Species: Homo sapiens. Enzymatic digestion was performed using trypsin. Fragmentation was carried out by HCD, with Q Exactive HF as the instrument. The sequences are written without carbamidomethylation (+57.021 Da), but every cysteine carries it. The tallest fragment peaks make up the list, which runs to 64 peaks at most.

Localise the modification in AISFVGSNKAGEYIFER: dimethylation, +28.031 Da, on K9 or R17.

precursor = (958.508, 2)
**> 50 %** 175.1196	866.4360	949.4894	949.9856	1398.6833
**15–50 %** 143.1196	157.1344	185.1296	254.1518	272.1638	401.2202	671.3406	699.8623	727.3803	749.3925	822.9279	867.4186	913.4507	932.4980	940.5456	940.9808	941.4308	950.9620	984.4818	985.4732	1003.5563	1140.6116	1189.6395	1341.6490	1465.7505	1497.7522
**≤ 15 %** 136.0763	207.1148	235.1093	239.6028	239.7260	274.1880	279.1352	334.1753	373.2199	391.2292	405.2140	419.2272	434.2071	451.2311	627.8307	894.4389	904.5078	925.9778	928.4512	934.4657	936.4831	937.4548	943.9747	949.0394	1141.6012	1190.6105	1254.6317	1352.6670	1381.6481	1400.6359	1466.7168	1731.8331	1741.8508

y1+ at 175.1196, y7+ at 913.4507 and y8+ at 984.4818 can be explained by K9 but not by R17. The site of modification is K9; the peptide is AISFVGSNK[+28.0313]AGEYIFER.

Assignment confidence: 90%
Peak identities: 136.0763 = imm Y, 157.1344 = a2+, 175.1196 = y1+, 185.1296 = b2+, 207.1148 = int. SF-CO, 235.1093 = int. SF, 254.1518 = b3-H2O+, 272.1638 = b3+, 334.1753 = int. SFV, 401.2202 = b4-H2O+, 419.2272 = b4+, 434.2071 = y3-NH3+, 451.2311 = y3+, 627.8307 = y10++, 671.3406 = y11++, 699.8623 = y12++, 727.3803 = y5+, 749.3925 = y13++, 822.9279 = y14++, 866.4360 = y15++, 913.4507 = y7+, 949.4894 = precursor-H2O++, 949.9856 = precursor-NH3++, 984.4818 = y8+, 1003.5563 = b10+, 1140.6116 = y9+, 1189.6395 = b12+, 1254.6317 = y10+, 1352.6670 = b13+, 1381.6481 = y12-NH3+, 1398.6833 = y12+, 1465.7505 = b14+, 1497.7522 = y13+, 1741.8508 = b16+